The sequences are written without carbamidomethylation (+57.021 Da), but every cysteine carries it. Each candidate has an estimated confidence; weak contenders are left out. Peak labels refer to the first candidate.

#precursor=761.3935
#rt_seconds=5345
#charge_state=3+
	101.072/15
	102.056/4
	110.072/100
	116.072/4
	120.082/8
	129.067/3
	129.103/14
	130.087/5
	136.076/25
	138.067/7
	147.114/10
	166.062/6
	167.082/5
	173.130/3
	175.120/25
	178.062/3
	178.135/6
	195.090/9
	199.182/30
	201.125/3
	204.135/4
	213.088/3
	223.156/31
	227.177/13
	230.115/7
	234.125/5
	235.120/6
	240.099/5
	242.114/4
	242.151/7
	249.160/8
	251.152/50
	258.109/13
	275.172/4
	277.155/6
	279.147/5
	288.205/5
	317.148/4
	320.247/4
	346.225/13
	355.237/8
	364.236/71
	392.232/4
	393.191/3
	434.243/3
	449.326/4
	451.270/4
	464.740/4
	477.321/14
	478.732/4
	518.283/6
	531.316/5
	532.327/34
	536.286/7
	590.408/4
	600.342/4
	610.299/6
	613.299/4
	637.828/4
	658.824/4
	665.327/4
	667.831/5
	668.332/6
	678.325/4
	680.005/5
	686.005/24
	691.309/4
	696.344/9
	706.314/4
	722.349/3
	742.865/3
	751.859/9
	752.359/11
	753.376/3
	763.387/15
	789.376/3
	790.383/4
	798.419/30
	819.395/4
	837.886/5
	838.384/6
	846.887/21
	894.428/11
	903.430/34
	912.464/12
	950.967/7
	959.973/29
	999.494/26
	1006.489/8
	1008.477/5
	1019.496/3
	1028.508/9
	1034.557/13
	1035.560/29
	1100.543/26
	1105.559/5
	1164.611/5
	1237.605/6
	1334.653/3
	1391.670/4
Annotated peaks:
m/z 175.120: y1 +R
m/z 288.205: y2 +I
m/z 451.270: y3 +Y
m/z 798.419: y6 +PSY
m/z 912.464: y7 +N
m/z 999.494: y8 +S
m/z 1100.543: y9 +T
m/z 1237.605: y10 +H
m/z 1334.653: y11 +P
m/z 667.831: y11(2+)
m/z 1391.670: y12 +G
m/z 696.344: y12(2+)
m/z 846.887: y15(2+) +GDE
m/z 903.430: y16(2+) +L
m/z 959.973: y17(2+) +L
m/z 1028.508: y18(2+) +H
m/z 686.005: y18(3+)
m/z 227.177: b2 +IL
m/z 364.236: b3 +H
m/z 477.321: b4 +L
m/z 590.408: b5 +L
m/z 434.243: y3-17
m/z 610.299: y10-18(2+)
m/z 658.824: y11-18(2+)
m/z 751.859: y13-18(2+)
m/z 837.886: y15-18(2+)
m/z 894.428: y16-18(2+)
m/z 950.967: y17-18(2+)
m/z 1019.496: y18-18(2+)
m/z 346.225: b3-18
m/z 199.182: a2
m/z 449.326: a4
m/z 223.156: int(LH-28)
m/z 235.120: int(PH)
m/z 249.160: int(YI-28)
m/z 251.152: int(LH)
m/z 277.155: int(YI)
m/z 393.191: int(GPHT)
m/z 102.056: Imm-E
m/z 110.072: Imm-H
m/z 136.076: Imm-Y
m/z 668.332: y11(2+) isotope
m/z 752.359: y13-18(2+) isotope
m/z 838.384: y15-18(2+) isotope
Proposed sequence: ILHLLGDEGPHTSNPSYYIR
ID confidence: 0.99
Precursor mass error: +4.2 ppm; Bond coverage: 14 of 19; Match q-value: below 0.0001

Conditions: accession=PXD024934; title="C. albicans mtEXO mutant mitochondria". The sample material stems from Candida albicans. Experimental condition: material: isolated mitochondria; extract: FASP trypsin digest. Proteolytic enzyme: trypsin. Acquired on LTQ Orbitrap Elite with HCD.